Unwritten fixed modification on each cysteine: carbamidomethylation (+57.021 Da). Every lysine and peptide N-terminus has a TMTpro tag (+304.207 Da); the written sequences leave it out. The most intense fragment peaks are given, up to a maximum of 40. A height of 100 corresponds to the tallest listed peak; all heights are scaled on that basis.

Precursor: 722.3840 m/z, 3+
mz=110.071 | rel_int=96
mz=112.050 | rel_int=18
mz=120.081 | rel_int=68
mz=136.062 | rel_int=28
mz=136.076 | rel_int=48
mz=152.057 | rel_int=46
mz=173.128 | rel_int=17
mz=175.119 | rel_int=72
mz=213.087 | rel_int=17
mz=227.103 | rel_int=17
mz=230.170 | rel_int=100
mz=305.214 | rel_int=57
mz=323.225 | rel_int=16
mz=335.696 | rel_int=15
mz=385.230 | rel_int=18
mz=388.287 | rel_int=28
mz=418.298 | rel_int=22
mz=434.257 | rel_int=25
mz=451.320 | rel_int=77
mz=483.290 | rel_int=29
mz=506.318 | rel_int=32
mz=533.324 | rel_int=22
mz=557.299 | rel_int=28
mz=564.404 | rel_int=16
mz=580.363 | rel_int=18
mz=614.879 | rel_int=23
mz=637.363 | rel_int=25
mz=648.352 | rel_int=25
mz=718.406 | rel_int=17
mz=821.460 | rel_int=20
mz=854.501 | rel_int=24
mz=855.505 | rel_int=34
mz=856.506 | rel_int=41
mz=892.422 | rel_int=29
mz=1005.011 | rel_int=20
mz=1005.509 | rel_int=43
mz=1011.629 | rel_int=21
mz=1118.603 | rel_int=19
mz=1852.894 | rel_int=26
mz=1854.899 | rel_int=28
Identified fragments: imm F (120.081), y1 (175.119), whole tag (305.214), b1 (434.257), y6 2+ (506.318), b2 (533.324), y8 2+ (637.363), b3 (648.352), b5 (892.422), y6 (1011.629)
Ranked matches:
1. EVDEDFDGKLSFR, probability 99%
PTMs: only the fixed ones
Formula: C84[13C]14H151N19[15N]4O31
Theoretical neutral mass: 2164.1297 Da
Intensity explained: 28%
Backbone bonds with an ion: 6 of 12
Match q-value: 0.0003
Organism: Homo sapiens
Residues the ladder does not order: E4-D5, F6-D7, G8-F12

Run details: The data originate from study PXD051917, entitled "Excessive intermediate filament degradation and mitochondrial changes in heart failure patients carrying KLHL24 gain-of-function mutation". Origin (species): Homo sapiens. Enzyme used for proteolysis: trypsin. The fragmentation method was HCD, and the measurements were made on Orbitrap Exploris 480.